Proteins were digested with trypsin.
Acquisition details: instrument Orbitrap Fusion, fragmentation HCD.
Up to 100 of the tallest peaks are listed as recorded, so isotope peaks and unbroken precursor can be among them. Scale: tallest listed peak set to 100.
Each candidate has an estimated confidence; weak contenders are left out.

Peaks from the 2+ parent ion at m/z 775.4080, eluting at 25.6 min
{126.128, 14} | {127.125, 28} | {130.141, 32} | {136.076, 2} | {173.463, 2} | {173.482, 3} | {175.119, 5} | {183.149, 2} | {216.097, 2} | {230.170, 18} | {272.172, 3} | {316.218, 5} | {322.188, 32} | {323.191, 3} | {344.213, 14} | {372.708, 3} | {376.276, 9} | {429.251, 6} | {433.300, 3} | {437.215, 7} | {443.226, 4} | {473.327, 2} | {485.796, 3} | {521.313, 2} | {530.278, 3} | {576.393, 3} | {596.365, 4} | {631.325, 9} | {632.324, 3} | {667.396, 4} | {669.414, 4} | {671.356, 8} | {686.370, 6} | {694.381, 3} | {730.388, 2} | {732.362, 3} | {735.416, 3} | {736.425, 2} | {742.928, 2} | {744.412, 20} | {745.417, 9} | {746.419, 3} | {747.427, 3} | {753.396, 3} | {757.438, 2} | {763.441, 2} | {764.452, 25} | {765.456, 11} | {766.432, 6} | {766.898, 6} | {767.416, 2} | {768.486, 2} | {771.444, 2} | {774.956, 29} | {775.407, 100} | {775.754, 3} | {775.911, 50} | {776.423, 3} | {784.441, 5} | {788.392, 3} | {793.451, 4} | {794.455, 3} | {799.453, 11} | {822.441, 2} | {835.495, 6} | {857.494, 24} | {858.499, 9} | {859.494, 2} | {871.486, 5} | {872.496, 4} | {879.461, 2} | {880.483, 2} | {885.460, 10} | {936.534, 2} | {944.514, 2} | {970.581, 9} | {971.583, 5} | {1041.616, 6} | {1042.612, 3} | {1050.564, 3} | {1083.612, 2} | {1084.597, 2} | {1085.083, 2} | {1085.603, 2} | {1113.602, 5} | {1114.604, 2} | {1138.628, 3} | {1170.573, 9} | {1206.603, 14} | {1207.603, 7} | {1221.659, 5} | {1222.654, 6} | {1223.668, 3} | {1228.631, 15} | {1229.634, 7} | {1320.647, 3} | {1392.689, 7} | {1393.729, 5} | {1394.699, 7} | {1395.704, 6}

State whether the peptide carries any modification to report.
Yes, it bears a TMT 6/10/11-plex tag on the N-terminus and deamidation on Q4.

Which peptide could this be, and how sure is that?
* (+229.16)-NPTQ(+0.98)ITLDDFR (0.95)

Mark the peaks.
175.119 y1
322.188 y2
437.215 y3
879.461 y7
1206.603 y10
344.213 b1
671.356 b4
784.441 b5
1113.602 b8
1228.631 b9
766.432 b5-H2O
767.416 b5-NH3
316.218 a1
1085.603 a8
766.898 p-NH3^2
775.407 p^2
230.170 intact tag
126.128 reporter
127.125 reporter
130.141 reporter
323.191 y2 isotope
775.911 p^2 isotope
1114.604 b8 isotope
1207.603 y10 isotope
1229.634 b9 isotope

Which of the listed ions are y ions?
y1, y2, y3, y7 and y10.

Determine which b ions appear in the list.
b1, b4, b5, b8 and b9.

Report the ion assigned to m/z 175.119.
For m/z 175.119, the assignment is y1: the last residue (R), charge 1+.